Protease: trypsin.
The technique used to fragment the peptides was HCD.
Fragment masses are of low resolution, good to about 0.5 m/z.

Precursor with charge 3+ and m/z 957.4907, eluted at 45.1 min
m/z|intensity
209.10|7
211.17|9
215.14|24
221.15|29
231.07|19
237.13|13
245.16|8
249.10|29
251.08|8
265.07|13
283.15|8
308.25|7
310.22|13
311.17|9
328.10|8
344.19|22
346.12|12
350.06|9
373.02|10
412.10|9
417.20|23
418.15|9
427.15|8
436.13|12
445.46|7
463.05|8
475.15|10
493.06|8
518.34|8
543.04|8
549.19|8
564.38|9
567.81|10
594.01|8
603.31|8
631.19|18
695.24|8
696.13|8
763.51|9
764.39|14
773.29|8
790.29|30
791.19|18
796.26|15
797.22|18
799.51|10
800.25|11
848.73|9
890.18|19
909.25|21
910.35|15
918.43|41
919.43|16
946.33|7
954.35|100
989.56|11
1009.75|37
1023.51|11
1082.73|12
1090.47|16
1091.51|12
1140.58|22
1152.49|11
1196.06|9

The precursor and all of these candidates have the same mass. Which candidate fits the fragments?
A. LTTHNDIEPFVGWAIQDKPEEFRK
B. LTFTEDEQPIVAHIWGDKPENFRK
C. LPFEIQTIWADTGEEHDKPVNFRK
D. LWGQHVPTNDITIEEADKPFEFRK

Candidate B.

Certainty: very strong
Interpreted peaks: 564.38 [y4] | 790.29 [y6] | 918.43 [y7] | 1090.47 [y9] | 799.51 [y13^2] | 848.73 [y14^2] | 954.35 [y16^2] | 1082.73 [y18^2] | 215.14 [b2] | 463.05 [b4] | 773.29 [y6-17] | 344.19 [b3-18] | 946.33 [b8-18] | 791.19 [y6 isotope] | 1091.51 [y9 isotope]